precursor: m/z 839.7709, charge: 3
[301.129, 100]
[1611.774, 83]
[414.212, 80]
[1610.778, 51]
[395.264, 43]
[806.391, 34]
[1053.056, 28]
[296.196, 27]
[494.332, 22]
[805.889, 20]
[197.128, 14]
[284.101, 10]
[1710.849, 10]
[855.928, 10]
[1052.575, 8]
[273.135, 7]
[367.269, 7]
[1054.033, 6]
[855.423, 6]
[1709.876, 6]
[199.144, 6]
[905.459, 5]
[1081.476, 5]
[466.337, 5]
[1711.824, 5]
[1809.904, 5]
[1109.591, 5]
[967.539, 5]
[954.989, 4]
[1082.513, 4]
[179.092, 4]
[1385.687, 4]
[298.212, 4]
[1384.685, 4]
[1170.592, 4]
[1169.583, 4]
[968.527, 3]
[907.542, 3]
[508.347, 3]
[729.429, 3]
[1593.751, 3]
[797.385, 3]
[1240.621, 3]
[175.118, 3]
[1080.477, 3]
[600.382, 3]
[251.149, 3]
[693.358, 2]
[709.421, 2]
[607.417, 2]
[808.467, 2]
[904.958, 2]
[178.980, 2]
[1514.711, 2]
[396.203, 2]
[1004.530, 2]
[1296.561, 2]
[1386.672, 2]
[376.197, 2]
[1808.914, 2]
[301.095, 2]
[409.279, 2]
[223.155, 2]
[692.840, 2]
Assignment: YHIPVVVVPEGSASDTHEQAILR
Certainty: 0.99
Mods: none
Theoretical neutral mass: 2516.3023 Da
Intensity explained: 79%
Residues the ladder does not order: Y1-H2, P4-V6, P9-E10, G11-S12, S14-D15, T16-H17, Q19-L22
Labelled peaks: 301.129 -> b2 | 1611.774 -> y15 isotope | 414.212 -> b3 | 1610.778 -> y15 | 395.264 -> PVVV internal | 806.391 -> y15^2 isotope | 296.196 -> PVV internal | 494.332 -> PVVVV internal | 805.889 -> y15^2 | 197.128 -> PV internal | 855.928 -> y16^2 isotope | 273.135 -> a2 | 855.423 -> y16^2 | 199.144 -> VV internal | 967.539 -> y8 | 1385.687 -> y13 isotope | 298.212 -> VVV internal | 1384.685 -> y13 | 1170.592 -> y10 isotope | 1169.583 -> y10 | 907.542 -> b8 | 729.429 -> y6 | 1593.751 -> y15-NH3 | 797.385 -> y15-NH3^2 | 1240.621 -> y11 | 175.118 -> y1 | 600.382 -> y5 | 251.149 -> HI internal | 808.467 -> b7 | 904.958 -> y17^2 | 396.203 -> b3-H2O | 1808.914 -> y17 | 409.279 -> IPVV internal | 223.155 -> HI-CO internal | 692.840 -> y13^2

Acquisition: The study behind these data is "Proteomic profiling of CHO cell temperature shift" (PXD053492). The specimen is from Cricetulus griseus. Sample details: strain: CHO-K1 (monoclonal antibody producing); material: cells; medium: SFM-II; treatment: 37 °C (no shift). Proteins were subjected to digestion with trypsin. The mass spectrometer used was Orbitrap Eclipse, with HCD as the fragmentation method.